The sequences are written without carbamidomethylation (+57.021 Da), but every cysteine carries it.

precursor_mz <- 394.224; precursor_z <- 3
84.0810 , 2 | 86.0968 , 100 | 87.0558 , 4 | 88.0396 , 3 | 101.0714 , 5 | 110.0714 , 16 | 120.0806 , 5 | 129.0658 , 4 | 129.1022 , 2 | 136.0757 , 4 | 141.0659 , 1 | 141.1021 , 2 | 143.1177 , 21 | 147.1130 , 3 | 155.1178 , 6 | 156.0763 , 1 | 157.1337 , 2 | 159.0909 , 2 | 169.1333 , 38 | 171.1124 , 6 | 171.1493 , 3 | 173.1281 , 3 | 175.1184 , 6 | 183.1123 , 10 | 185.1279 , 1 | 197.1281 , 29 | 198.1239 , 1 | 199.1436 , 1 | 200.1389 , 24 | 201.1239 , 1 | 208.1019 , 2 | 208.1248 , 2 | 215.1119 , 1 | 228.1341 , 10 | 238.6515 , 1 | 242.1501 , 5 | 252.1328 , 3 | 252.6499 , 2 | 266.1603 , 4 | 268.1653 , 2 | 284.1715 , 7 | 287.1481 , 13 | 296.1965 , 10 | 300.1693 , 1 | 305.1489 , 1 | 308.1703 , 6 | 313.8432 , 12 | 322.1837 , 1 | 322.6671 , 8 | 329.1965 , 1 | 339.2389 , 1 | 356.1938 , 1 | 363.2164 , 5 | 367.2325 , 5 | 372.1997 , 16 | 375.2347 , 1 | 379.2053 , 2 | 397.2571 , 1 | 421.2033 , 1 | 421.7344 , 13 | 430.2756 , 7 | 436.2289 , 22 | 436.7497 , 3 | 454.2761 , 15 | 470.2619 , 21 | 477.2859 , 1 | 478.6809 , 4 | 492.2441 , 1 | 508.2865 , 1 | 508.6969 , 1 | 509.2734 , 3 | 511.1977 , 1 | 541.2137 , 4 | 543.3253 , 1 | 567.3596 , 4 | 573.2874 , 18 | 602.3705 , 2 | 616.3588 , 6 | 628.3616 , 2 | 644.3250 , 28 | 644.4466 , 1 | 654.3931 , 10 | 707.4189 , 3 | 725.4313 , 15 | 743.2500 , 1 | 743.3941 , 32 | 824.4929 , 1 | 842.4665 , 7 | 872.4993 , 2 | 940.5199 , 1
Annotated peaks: y1 +R at 175.1184; y3 +FG at 379.2053; y4 +G at 436.2289; y5 +H at 573.2874; y5^2 at 287.1481; y6 +A at 644.3250; y6^2 at 322.6671; y7 +V at 743.3941; y7^2 at 372.1997; y8 +V at 842.4665; y8^2 at 421.7344; y9^2 +P at 470.2619; y9^3 at 313.8432; b2 +AG at 129.0658; b3 +L at 242.1501; y2-NH3 at 215.1119; a2 at 101.0714; int(GL-CO) at 143.1177; int(PV-CO) at 169.1333; int(GL) at 171.1124; int(VV-CO) at 171.1493; int(PV) at 197.1281; int(VV) at 199.1436; int(GLP) at 268.1653; int(PVV) at 296.1965; int(VAH) at 308.1703; int(GLPV) at 367.2325; imm(L/I) at 86.0968; imm(H) at 110.0714; imm(F) at 120.0806
Matches:
#1 AGLPVVAHGFGR: near certain
Theoretical neutral mass: 1179.6513 Da
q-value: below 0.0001
Species: Amycolatopsis mediterranei
Stretches of unproven order: A1-G2, F10-G11
Probably mixed in: NLGAVASLGLHK/3 at m/z 393.90, with y1 at 147.1130; b2 at 228.1341; y2 at 284.1715; b4 at 356.1938; y3 at 397.2571; y4 at 454.2761; y5 at 567.3596; y6 at 654.3931; y7 at 725.4313; y8 at 824.4929

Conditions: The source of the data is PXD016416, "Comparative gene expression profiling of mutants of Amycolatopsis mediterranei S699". Taxon: Amycolatopsis mediterranei S699. Proteins were cut into peptides with trypsin. Spectrometer: Q Exactive.